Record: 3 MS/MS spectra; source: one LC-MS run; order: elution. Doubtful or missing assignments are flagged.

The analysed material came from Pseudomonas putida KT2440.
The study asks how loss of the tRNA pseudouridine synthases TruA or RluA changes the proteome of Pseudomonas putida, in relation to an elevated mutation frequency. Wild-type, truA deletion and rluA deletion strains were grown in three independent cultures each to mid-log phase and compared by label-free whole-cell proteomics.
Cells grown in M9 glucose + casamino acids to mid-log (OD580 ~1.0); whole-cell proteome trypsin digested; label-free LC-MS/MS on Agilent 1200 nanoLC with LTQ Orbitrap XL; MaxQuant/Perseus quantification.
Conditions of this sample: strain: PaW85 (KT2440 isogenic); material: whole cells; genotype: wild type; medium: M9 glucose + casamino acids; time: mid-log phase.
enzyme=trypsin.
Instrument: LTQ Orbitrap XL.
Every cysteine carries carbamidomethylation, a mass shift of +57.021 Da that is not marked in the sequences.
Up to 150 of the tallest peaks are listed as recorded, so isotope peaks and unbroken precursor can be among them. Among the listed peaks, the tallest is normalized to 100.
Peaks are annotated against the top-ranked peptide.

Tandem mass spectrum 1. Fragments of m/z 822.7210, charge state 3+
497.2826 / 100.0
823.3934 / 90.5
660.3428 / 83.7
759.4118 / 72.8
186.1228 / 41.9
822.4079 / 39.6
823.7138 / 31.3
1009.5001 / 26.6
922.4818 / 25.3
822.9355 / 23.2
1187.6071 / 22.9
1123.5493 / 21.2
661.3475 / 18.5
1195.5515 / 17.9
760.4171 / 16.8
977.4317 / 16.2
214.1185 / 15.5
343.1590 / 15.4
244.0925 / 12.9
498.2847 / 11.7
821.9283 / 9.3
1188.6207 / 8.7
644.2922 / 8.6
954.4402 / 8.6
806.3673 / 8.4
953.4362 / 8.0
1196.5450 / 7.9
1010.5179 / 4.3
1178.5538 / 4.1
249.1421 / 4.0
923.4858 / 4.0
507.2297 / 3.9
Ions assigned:
  186.1228 a2
  214.1185 b2
  249.1421 y5^2+
  497.2826 y5
  498.2847 y5 13C
  660.3428 b6
  661.3475 b6 13C
  759.4118 y7
  760.4171 y7 13C
  806.3673 b7-NH3
  922.4818 y8
  923.4858 y8 13C
  1009.5001 y9
  1123.5493 y10
  1195.5515 b11
  1196.5450 b11 13C
Top candidate: NVFNKGYDEGAFNSYVYPGAPR picked at isotope +1 - 90%
Calculated mass: 2464.1448 Da; Species: Pseudomonas putida; Order not shown by the fragments: N1-V2, F3-G6, Y7-A11, V16-Y17, P18-R22

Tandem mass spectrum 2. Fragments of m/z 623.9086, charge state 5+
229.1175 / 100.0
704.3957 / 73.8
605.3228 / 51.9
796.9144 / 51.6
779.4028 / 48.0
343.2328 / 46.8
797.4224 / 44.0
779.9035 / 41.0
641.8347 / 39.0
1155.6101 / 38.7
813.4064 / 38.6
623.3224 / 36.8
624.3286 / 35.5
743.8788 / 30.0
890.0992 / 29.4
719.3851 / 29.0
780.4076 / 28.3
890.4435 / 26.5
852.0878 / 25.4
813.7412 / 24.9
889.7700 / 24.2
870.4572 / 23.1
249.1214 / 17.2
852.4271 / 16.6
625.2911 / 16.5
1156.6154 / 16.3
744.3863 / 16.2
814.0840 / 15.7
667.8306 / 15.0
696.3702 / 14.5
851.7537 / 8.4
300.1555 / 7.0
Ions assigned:
  229.1175 b2
  300.1555 b3
  343.2328 y3
  696.3702 y13^2+
  813.4064 y22^3+
  813.7412 y22^3+ 13C
  851.7537 y23^3+
  852.0878 y23^3+ 13C
  852.4271 y23^3+ 13C2
  889.7700 y24^3+
  890.0992 y24^3+ 13C
  1155.6101 y11
  1156.6154 y11 13C
Top candidate: VEAFNDAQDHFVSYVHVGAAAEHYLPVK picked at isotope +2 - 85%
Calculated mass: 3112.5043 Da; Species: Pseudomonas putida; Order not shown by the fragments: V1-E2, A7-V15, H16-V17, G18-L25, P26-K28

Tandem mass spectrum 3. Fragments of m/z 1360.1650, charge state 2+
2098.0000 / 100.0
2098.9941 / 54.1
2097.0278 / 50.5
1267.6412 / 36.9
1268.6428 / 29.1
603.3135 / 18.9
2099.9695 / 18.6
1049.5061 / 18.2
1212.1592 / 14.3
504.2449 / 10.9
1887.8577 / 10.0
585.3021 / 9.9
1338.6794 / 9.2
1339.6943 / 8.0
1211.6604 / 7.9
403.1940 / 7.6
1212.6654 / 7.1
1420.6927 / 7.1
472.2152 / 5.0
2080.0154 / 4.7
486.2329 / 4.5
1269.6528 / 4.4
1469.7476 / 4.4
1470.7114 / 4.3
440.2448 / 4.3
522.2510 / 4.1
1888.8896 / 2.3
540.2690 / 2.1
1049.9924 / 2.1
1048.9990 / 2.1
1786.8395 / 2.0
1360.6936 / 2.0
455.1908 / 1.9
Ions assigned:
  403.1940 b4-H2O
  504.2449 b5-H2O
  522.2510 b5
  540.2690 y4
  603.3135 b6-H2O
  1049.5061 y19^2+
  1267.6412 y11
  1268.6428 y11 13C
  1269.6528 y11 13C2
  1338.6794 y12
  1339.6943 y12 13C
  1786.8395 y16
  1887.8577 y17
  2080.0154 y19-H2O
  2098.0000 y19
  2098.9941 y19 13C
Top candidate: GYSLTVPITDADM(ox)APTSTILDETYK picked at isotope +1 - 40%; alternatively GYSLTVPITN(deam)SDMAPTSTILDETYK picked at isotope +1 - 30%; alternatively GYSLTVPITNSDMAPTSTILDETYK picked at isotope +2 - 10%; alternatively GYSLTVPITNADM(ox)APTSTILDETYK picked at isotope +2 - 5%